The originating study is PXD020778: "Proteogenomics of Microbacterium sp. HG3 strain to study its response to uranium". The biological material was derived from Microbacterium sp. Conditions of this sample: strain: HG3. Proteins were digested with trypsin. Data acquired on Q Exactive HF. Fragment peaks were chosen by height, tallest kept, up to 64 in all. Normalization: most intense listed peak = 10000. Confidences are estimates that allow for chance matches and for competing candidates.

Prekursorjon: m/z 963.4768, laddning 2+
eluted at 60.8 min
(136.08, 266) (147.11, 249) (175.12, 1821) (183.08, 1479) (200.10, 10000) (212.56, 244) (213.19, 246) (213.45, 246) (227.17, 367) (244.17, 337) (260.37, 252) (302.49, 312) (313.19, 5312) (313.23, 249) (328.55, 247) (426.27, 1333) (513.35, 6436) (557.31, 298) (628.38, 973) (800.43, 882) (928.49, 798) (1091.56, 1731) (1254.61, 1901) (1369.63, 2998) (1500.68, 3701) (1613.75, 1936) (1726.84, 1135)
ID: AQIIMDYYQGDDPLKR, near certain
Mods: none | Monoisotopic mass: 1924.9353 Da | Precursor mass error: +1.9 ppm | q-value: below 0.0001
Annotated peaks: b2 (200.10), y4 (513.35), b3 (313.19), y12 (1500.68), y11 (1369.63), y13 (1613.75), y10 (1254.61), y1 (175.12), y9 (1091.56), b2-NH3 (183.08), b4 (426.27), y14 (1726.84), y5 (628.38), y7 (800.43), y8 (928.49), int. II (227.17), b5 (557.31), immonium Y (136.08)